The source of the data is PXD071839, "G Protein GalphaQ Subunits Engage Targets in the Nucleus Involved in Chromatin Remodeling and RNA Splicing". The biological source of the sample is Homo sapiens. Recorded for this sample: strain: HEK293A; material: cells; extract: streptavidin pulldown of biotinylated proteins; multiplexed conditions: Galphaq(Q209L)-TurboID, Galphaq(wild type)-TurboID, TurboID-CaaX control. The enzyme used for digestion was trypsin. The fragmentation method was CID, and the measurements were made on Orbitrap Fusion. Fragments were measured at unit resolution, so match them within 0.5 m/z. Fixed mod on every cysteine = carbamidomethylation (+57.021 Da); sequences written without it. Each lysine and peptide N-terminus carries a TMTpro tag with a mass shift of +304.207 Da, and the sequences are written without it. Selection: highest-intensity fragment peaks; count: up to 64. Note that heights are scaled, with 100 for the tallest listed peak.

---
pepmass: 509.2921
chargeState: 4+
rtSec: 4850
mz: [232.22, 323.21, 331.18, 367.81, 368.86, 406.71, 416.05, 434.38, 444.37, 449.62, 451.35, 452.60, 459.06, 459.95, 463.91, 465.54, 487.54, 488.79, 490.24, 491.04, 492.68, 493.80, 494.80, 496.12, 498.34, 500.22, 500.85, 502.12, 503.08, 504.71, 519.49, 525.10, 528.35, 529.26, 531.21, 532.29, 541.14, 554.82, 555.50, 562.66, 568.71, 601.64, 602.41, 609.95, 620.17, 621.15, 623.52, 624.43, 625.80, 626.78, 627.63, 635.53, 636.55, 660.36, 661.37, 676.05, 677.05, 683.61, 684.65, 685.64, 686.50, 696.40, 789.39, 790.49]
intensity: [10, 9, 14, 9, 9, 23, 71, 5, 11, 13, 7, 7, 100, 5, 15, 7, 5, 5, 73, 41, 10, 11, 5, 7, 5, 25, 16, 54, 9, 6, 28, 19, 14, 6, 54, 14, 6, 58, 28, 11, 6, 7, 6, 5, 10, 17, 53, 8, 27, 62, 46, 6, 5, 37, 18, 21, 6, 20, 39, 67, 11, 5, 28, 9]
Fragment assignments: 232.22 y2; 331.18 y3; 444.37 y4; 531.21 y5; 660.36 y6; 789.39 y7; 463.91 y8^2; 528.35 y9^2; 490.24 b3^2; 554.82 b4^2; 623.52 b5^2; 459.06 b6^3; 502.12 b7^3; 532.29 y5+i; 661.37 y6+i; 790.49 y7+i
What it could be:
1. KLEEHEESLVGR	99%
PTMs: only the fixed ones
Elemental formula: C76[13C]14H150N20[15N]4O28
Precursor mass error: -0.5 ppm
Share of listed intensity explained: 42%
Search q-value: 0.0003
Source protein: Golgin subfamily B member 1 (GOLGB1, Q14789)
Protein positions: 260-271
Organism: Homo sapiens
Neutral mass: 2033.139 Da
Residues the ladder does not order: K1-E3, G11-R12